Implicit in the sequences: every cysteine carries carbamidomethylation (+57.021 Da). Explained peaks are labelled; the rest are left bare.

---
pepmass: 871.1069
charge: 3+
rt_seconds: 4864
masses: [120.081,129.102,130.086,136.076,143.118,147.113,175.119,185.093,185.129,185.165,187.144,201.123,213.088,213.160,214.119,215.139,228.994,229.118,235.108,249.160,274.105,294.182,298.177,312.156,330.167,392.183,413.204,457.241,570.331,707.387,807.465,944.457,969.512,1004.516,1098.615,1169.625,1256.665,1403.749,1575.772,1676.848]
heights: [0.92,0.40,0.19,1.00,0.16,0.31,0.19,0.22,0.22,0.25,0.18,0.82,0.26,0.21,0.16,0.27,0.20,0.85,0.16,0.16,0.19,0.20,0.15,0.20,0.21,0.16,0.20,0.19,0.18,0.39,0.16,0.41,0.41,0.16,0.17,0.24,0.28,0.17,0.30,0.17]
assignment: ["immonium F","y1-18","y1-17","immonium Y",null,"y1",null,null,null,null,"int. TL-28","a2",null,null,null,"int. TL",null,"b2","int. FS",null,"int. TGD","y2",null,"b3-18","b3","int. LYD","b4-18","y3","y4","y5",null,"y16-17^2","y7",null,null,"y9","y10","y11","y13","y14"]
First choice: VETTLYDLTGDFSTVYVHLYFK 0.99
Modified residues: none
Calculated mass: 2610.2894 Da
Error: +3.6 ppm
Intensity explained: 77%
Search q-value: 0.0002
Precursor neutral mass: 2610.299 Da
Order not fixed by the main ion series: V1-E2, T4-L8, G10-D11, T14-V15, Y16-V17

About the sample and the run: Sample conditions: organism: Metallosphaera javensis; material: whole cells; treatment: none (host monoculture). Enzyme: trypsin. Instrument and fragmentation method: Orbitrap Exploris 480, HCD.